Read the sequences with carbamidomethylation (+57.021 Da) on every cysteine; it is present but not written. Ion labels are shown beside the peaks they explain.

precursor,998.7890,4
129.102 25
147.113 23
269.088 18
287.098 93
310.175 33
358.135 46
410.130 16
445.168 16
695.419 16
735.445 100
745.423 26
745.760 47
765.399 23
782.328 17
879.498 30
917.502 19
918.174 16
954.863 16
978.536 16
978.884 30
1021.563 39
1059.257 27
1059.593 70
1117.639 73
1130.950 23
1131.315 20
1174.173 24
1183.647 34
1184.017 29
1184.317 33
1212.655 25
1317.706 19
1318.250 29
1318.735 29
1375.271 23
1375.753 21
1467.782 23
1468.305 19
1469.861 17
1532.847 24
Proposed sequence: unidentified
Observed mass: 3991.127 Da

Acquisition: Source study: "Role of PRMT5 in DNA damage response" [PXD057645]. The specimen is from Homo sapiens. The protease used was trypsin. Note that the data were acquired on Orbitrap Exploris 240 with HCD fragmentation.